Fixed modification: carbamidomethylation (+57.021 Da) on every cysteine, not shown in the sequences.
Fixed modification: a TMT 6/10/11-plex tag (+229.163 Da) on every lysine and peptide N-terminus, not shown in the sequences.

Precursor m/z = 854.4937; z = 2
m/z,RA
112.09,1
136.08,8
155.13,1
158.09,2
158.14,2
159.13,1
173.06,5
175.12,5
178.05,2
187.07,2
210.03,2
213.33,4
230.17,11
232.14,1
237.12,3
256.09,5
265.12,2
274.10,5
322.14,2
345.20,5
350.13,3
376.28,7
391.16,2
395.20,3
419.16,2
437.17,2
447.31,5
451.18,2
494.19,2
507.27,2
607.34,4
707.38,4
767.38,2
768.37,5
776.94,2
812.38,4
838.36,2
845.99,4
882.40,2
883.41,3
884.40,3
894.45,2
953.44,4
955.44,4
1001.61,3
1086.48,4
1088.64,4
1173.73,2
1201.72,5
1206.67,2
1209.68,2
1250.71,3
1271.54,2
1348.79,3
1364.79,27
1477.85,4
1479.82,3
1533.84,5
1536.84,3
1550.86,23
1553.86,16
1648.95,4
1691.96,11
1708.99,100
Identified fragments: 175.12: y1+ +R, 232.14: y2+ +G, 507.27: y4+ +FQ, 707.38: y6+ +SL, 1250.71: y9+ +KGE, 345.20: b1+ +D, 1001.61: b5+, 1088.64: b6+ +S, 1201.72: b7+ +L, 1348.79: b8+ +F, 158.09: y1-NH3+, 1173.73: a7+, 112.09: Imm-R-NH3, 230.17: tag ion
Candidate: DIKGESLFQGR
Estimated confidence: highly likely
Close rivals: -
Molecular formula: C70[13C]8H128N18[15N]2O22 | Error: +0.4 ppm | Explained intensity: 14% | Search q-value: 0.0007 | Organism: Homo sapiens | Precursor neutral mass: 1706.973 Da | Order not shown by the fragments: K3-E5

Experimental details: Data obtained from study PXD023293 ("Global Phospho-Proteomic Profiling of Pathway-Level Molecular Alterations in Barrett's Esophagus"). The material is from Homo sapiens. Experimental condition: material: esophageal biopsy; multiplexed: Barrett's esophagus, paired adjacent normal and non-Barrett's control biopsies. Peptides were produced with trypsin as the protease. Instrument of acquisition: Q Exactive HF-X. The peak lists were processed by MaxQuant, which moves fragments of known charge to their 1+ m/z.